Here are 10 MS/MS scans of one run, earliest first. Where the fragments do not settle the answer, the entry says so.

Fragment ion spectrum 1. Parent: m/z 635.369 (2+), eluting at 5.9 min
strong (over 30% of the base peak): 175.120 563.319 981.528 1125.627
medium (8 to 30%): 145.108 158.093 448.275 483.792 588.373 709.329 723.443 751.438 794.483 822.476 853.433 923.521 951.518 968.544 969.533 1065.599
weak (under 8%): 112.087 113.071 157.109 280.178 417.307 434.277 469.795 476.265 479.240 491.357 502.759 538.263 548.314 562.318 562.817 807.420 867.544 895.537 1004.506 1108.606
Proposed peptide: (ac)-ARSRLPATSLR [uncertain]; else (itraq4)-K(itraq4)QDVAHQR [outside chance]
Different peptides fit this precursor.
Measured neutral mass: 1268.723 Da
Fragment assignments under the best match:
175.12	y1
476.27	y4
723.44	b6
794.48	b7
895.54	b8
448.28	b8(2+)
548.31	b10(2+)
157.11	y1-H2O
158.09	y1-NH3
867.54	a8
112.09	immonium R-NH3

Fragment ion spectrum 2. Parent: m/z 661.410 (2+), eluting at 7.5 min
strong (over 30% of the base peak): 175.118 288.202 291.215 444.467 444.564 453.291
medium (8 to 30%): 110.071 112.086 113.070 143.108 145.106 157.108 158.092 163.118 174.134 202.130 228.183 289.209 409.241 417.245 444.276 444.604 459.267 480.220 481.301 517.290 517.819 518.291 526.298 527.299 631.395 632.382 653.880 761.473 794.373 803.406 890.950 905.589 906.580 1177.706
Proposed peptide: not identified
Measured neutral mass: 1320.805 Da

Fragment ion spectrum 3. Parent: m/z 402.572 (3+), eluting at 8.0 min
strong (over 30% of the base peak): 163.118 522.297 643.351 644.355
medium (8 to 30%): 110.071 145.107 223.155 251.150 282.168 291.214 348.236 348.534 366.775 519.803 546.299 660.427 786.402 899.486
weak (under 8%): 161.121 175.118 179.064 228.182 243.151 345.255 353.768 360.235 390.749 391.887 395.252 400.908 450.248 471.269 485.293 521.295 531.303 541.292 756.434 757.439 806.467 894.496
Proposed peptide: no reliable match
Measured neutral mass: 1204.694 Da

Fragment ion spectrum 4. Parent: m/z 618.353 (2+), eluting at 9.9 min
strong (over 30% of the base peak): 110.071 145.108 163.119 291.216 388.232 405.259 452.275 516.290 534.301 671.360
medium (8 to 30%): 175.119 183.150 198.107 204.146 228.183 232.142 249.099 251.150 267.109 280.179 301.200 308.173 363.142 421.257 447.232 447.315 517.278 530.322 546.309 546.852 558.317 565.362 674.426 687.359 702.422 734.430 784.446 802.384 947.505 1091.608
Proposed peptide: no peptide assigned
Measured neutral mass: 1234.691 Da

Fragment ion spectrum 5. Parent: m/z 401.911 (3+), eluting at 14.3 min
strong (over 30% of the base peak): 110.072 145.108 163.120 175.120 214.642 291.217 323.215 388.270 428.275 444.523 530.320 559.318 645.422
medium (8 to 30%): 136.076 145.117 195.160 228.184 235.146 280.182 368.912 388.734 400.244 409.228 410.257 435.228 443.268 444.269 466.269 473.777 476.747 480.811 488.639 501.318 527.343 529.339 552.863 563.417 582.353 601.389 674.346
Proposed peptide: (itraq4)-VPSPPPGHK(itraq4) [favoured]
Measured neutral mass: 1202.711 Da
Fragment assignments:
291.22	y1
214.64	y2(2+)
582.35	y4
388.73	y6(2+)
410.26	b3-H2O
110.07	immonium H
145.11	intact tag

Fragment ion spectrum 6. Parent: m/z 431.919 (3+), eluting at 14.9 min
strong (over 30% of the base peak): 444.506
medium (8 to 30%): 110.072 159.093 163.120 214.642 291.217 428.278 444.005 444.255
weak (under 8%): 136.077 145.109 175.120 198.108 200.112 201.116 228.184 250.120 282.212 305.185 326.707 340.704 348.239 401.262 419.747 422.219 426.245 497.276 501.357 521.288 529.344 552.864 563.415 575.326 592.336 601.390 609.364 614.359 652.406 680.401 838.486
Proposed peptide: (itraq4)-RPPNAWHK(itraq4) [probable]
Measured neutral mass: 1292.735 Da
Fragment assignments:
291.22	y1
428.28	y2
214.64	y2(2+)
614.36	y3
497.28	y7(2+)
609.36	b4
305.19	b4(2+)
680.40	b5
340.70	b5(2+)
592.34	b4-NH3
652.41	a5
426.25	precursor-NH3(3+)
110.07	immonium H
159.09	immonium W
145.11	intact tag

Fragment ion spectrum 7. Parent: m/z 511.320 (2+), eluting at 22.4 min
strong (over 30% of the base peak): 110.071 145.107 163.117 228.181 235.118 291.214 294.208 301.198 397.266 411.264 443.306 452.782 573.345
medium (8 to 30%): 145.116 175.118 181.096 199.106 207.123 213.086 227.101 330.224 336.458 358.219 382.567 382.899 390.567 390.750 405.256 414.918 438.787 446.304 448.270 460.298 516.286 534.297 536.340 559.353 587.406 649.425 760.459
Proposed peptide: no reliable match
Measured neutral mass: 1020.625 Da

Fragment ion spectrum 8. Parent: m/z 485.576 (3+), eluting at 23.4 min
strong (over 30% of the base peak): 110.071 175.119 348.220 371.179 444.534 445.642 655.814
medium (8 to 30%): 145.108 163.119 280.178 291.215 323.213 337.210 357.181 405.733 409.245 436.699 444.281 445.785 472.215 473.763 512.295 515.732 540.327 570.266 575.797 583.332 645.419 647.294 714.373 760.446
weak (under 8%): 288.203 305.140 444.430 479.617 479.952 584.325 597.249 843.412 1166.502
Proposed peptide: unassigned
Measured neutral mass: 1453.706 Da

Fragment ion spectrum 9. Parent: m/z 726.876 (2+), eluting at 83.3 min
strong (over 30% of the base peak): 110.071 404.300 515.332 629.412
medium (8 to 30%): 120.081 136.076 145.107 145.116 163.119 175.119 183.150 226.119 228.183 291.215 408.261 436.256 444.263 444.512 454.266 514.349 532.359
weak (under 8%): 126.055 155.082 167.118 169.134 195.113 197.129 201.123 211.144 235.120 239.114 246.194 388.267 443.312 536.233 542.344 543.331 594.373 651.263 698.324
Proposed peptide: no peptide assigned
Measured neutral mass: 1451.737 Da

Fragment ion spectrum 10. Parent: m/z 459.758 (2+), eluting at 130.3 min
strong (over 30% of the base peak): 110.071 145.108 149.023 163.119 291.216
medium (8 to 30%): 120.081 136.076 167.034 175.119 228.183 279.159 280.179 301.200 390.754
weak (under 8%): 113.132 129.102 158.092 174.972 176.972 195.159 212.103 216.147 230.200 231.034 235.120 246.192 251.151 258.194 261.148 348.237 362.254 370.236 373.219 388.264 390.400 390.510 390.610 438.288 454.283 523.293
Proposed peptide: no peptide assigned
Measured neutral mass: 917.501 Da

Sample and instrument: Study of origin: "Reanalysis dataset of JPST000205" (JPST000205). Sample organism: Homo sapiens. Experimental condition: strain: HCT116; material: cells; health: colorectal cancer; itraq mix: metastatic clone (116, 117) vs non-metastatic parent clone (114, 115). Digestion protease: trypsin. Recorded on LTQ Orbitrap Velos.